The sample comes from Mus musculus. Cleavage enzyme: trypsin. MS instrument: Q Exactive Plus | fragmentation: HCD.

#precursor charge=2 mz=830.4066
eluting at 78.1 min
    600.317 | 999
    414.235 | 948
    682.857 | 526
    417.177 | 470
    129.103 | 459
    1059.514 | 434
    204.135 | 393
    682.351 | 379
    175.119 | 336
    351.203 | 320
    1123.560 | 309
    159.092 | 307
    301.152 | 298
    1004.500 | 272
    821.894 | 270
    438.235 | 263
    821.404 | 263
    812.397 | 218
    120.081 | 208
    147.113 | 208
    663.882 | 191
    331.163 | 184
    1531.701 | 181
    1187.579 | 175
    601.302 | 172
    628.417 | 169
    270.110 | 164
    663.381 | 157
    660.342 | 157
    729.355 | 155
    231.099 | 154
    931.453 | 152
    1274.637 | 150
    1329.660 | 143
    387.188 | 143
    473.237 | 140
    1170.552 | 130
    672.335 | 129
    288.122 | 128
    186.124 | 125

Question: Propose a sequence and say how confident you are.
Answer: KSDAAQGATSASFSFGK, probability 99%

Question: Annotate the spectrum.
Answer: y1-H2O = 129.103, y11 = 1059.514, y2 = 204.135, y3 = 351.203, precursor-NH3++ = 821.894, y4 = 438.235, precursor-H2O++ = 821.404, b9-H2O = 812.397, imm F = 120.081, y1 = 147.113, b3 = 331.163, y16 = 1531.701, y12 = 1187.579, b6 = 601.302, b8 = 729.355, y9 = 931.453, y14 = 1329.660, b5 = 473.237, y12-NH3 = 1170.552, y6 = 672.335, y2-H2O = 186.124